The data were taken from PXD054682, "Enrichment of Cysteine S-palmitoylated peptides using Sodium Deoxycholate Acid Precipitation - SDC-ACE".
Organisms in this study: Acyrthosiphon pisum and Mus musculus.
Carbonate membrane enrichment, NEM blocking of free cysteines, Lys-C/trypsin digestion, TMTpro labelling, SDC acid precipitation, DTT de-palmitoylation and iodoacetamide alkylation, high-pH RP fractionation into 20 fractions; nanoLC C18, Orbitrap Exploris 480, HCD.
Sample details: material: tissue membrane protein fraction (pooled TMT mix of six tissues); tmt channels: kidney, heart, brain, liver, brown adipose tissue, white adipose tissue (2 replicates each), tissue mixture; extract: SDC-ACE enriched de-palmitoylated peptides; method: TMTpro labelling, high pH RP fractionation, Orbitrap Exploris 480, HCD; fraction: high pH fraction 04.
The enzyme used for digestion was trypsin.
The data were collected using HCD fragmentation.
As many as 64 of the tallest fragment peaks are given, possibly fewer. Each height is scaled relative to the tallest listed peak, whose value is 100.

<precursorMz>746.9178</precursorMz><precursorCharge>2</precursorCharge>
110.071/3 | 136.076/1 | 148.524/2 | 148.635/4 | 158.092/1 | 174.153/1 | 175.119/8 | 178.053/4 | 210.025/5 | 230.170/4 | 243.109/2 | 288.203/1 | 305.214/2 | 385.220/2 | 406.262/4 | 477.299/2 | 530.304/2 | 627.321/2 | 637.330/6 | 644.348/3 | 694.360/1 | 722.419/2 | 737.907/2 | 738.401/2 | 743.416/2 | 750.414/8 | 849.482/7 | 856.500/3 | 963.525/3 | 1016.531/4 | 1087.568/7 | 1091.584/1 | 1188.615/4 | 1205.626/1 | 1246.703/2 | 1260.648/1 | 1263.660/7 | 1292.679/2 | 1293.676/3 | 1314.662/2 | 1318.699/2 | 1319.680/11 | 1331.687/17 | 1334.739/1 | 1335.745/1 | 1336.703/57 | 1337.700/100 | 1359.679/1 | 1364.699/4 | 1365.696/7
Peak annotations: 175.12 is y1 | 288.20 is y2 | 530.30 is y4 | 644.35 is y5 | 743.42 is y6 | 856.50 is y7 | 1016.53 is y8 | 1087.57 is y9 | 406.26 is b1 | 477.30 is b2 | 637.33 is b3 | 750.41 is b4 | 849.48 is b5 | 963.53 is b6 | 1091.58 is b7 | 1205.63 is b8 | 1318.70 is b9 | 158.09 is y1-NH3 | 385.22 is y3-NH3 | 627.32 is y5-NH3 | 722.42 is a4 | 737.91 is prec-H2O²⁺ | 738.40 is prec-NH3²⁺ | 305.21 is cleaved tag
Proposed peptides:
#1 (tmtpro)-TAC(cam)LVNQNLR: confident, 99%
PTMs: a TMTpro tag on the N-terminus and carbamidomethylation on C3 | Precursor error: +3.9 ppm | Share of listed intensity explained: 24% | Specificity: one end was not made by the enzyme | Order not fixed by the main ion series: none